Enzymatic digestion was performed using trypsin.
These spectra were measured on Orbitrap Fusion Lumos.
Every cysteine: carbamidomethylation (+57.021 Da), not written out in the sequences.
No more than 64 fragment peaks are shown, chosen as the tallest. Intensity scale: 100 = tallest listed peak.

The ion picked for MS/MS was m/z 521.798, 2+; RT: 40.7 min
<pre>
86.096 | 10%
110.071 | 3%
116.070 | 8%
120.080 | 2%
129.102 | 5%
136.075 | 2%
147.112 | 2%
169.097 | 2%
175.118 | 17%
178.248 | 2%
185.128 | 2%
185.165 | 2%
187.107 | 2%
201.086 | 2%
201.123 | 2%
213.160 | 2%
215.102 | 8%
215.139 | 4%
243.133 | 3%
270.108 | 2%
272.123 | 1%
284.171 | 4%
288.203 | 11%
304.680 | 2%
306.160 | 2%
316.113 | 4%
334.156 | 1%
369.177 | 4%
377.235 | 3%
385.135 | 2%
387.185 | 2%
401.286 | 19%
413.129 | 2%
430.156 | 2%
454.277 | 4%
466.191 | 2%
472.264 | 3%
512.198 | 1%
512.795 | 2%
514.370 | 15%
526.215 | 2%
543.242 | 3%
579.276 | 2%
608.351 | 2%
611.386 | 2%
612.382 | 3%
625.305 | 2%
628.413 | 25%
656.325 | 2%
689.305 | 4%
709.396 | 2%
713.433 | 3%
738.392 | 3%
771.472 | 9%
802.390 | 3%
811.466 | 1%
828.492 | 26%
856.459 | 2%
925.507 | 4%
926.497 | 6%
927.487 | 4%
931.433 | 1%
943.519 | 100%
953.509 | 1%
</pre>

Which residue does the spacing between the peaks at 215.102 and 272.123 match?
The residue matching the gap of 57.021 is glycine (G), residue mass 57.021.

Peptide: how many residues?
9 residues long.

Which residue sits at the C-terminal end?
The residue is arginine (R).

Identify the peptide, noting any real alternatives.
  VDGE[+14.0157]NLLIR (confidence 0.90)

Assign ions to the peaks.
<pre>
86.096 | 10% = immonium L/I
110.071 | 3% = unknown
116.070 | 8% = unknown
120.080 | 2% = unknown
129.102 | 5% = unknown
136.075 | 2% = unknown
147.112 | 2% = unknown
169.097 | 2% = unknown
175.118 | 17% = y1
178.248 | 2% = unknown
185.128 | 2% = unknown
185.165 | 2% = unknown
187.107 | 2% = a2
201.086 | 2% = internal GE[+14.0157]
201.123 | 2% = unknown
213.160 | 2% = unknown
215.102 | 8% = b2
215.139 | 4% = unknown
243.133 | 3% = unknown
270.108 | 2% = unknown
272.123 | 1% = b3
284.171 | 4% = unknown
288.203 | 11% = y2
304.680 | 2% = unknown
306.160 | 2% = unknown
316.113 | 4% = internal DGE[+14.0157]
334.156 | 1% = unknown
369.177 | 4% = unknown
377.235 | 3% = y6-H2O++
385.135 | 2% = unknown
387.185 | 2% = unknown
401.286 | 19% = y3
413.129 | 2% = unknown
430.156 | 2% = internal DGE[+14.0157]N
454.277 | 4% = unknown
466.191 | 2% = unknown
472.264 | 3% = y8++
512.198 | 1% = b5-NH3
512.795 | 2% = precursor-H2O++
514.370 | 15% = y4
526.215 | 2% = unknown
543.242 | 3% = unknown
579.276 | 2% = unknown
608.351 | 2% = unknown
611.386 | 2% = y5-NH3
612.382 | 3% = unknown
625.305 | 2% = unknown
628.413 | 25% = y5
656.325 | 2% = unknown
689.305 | 4% = unknown
709.396 | 2% = unknown
713.433 | 3% = unknown
738.392 | 3% = unknown
771.472 | 9% = y6
802.390 | 3% = unknown
811.466 | 1% = y7-NH3
828.492 | 26% = y7
856.459 | 2% = unknown
925.507 | 4% = y8-H2O
926.497 | 6% = y8-NH3
927.487 | 4% = unknown
931.433 | 1% = unknown
943.519 | 100% = y8
953.509 | 1% = unknown
</pre>

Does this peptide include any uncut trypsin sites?
Count: 0.